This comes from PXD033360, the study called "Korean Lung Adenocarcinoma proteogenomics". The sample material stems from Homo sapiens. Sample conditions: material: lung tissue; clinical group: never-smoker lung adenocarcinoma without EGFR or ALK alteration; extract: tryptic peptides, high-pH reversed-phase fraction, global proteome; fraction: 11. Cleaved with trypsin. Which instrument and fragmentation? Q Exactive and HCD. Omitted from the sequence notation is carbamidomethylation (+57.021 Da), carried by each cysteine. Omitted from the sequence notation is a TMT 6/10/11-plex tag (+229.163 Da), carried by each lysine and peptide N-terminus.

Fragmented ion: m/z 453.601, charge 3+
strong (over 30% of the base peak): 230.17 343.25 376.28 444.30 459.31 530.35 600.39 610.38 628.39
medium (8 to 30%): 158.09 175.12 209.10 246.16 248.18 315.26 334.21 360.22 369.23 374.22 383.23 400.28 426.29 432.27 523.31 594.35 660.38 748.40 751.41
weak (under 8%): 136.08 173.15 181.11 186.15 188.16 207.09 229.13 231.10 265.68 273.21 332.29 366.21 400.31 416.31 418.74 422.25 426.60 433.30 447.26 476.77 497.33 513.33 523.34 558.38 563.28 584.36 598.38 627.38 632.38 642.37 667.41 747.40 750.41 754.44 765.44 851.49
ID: ITPSHAM(ox)K, confident, 99%
Calculated monoisotopic mass: 1357.7794 Da
Explained intensity: 73%
Bonds covered: 6 of 7
Peaks accounted for: 628.39 b4; 530.35 y3-CH4SO; 230.17 intact tag; 459.31 y2-CH4SO; 444.30 b2; 376.28 y1; 343.25 b1; 600.39 a4; 610.38 b4-H2O; 315.26 a1; 383.23 b5^2; 594.35 y3; 334.21 y4-CH4SO^2; 432.27 precursor-CH4SO^3; 374.22 b5-H2O^2; 209.10 int HA; 426.29 b2-H2O; 523.31 y2; 418.74 b6^2; 366.21 y4^2; 754.44 y5-CH4SO; 181.11 int HA-CO; 416.31 a2; 765.44 b5; 667.41 y4-CH4SO; 851.49 y6-CH4SO; 523.34 b3-H2O